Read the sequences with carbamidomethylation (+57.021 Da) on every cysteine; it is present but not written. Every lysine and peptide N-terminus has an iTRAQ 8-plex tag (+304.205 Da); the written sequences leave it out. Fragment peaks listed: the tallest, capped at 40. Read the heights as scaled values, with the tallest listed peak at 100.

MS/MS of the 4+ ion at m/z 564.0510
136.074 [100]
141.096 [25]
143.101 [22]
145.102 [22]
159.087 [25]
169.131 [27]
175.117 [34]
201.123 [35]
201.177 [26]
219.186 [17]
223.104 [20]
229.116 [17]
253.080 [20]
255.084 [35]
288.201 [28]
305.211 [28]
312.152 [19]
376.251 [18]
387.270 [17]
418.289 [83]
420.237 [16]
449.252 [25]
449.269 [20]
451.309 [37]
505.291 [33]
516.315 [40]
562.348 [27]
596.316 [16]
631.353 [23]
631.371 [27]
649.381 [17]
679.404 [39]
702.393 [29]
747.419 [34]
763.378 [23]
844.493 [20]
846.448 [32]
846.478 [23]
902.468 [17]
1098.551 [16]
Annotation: 175.12 -> y1 | 376.25 -> b1 | 505.29 -> b2 | 747.42 -> b4 | 846.48 -> b5 | 312.15 -> PVD internal | 136.07 -> imm(Y) | 305.21 -> whole tag
Possible identities:
1. AEIEVIPVDYINTAMDR (confidence 90%)
Theoretical neutral mass: 2252.1665 Da; Precursor mass error: +3.7 ppm; Share of listed intensity explained: 26%; Taxon: Arachis hypogaea; Precursor neutral mass: 2252.175 Da

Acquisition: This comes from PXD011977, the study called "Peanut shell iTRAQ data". The specimen is from Arachis hypogaea. Recorded for this sample: run type: fraction series; material: shell; extract: high-pH reversed-phase peptide fraction; itraq channels: mixed treatment conditions. Digestion enzyme: trypsin. The spectra were recorded on TripleTOF 5600.